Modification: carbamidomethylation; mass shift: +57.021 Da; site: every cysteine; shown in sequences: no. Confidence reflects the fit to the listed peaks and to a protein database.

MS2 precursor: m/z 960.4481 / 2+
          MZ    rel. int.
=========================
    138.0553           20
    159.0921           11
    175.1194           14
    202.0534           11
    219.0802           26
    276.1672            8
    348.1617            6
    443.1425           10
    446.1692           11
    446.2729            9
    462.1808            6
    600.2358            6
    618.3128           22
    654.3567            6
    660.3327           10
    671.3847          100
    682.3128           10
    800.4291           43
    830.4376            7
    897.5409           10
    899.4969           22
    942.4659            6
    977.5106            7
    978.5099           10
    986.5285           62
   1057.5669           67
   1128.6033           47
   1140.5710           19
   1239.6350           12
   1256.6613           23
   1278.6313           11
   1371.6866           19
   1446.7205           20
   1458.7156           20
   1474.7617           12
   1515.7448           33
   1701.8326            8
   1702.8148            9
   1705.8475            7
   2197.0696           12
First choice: AM[Oxidation]WGSDQAASVEPQGLTR, very high
Modifications: oxidation on M2 | Chemical formula: C80H126N24O29S | Precursor mass error: -1.4 ppm | Cleavages seen: 14 of 17 | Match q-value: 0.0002 | Source protein: N,N'-diacetyllegionaminic acid synthase (legI, A0ABY3Z0E1)
Annotation: 175.1194 y1+ +R, 276.1672 y2+ +T, 446.2729 y4+ +GL, 671.3847 y6+ +PQ, 800.4291 y7+ +E, 899.4969 y8+ +V, 986.5285 y9+ +S, 1057.5669 y10+ +A, 1128.6033 y11+ +A, 1256.6613 y12+ +Q, 1371.6866 y13+ +D, 1458.7156 y14+ +S, 1515.7448 y15+ +G, 1701.8326 y16+ +W, 219.0802 b2+ +AM[Oxidation], 462.1808 b4+ +WG, 654.3567 y6-NH3+, 1239.6350 y12-NH3+, 446.1692 int WGSD, 159.0921 imm W

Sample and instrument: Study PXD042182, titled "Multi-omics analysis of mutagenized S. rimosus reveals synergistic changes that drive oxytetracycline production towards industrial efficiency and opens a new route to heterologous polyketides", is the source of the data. Sample origin: Streptomyces rimosus subsp. rimosus. Recorded for this sample: material: cells. The proteins underwent trypsin digestion. Instrument used: Q Exactive HF. Fragments with a clear isotope pattern were recalculated as singly charged ions.